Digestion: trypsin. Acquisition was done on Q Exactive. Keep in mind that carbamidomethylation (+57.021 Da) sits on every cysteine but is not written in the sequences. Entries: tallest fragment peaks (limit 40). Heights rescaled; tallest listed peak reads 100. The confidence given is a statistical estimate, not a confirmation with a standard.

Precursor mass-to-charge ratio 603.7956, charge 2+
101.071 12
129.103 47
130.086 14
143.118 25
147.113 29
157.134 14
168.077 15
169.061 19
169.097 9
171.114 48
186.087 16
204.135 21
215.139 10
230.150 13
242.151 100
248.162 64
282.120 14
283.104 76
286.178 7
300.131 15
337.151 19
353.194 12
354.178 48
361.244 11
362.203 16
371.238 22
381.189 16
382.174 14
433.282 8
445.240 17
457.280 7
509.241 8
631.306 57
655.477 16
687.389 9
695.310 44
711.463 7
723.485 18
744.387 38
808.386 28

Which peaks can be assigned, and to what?
a1 101.071
y1-H2O 129.103
y1-NH3 130.086
y1 147.113
b2-H2O 168.077
b2-NH3 169.061
b2 186.087
y2 204.135
b3-H2O 282.120
b3-NH3 283.104
b3 300.131
y4 362.203
b4-H2O 381.189
b4-NH3 382.174
y5-CH4SO 445.240
y5 509.241
y7-CH4SO 631.306
y7 695.310
y8-CH4SO 744.387
y8 808.386

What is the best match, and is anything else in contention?
QGNVLGEM(ox)GTGK (high, 99%)

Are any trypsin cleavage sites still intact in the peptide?
It has none.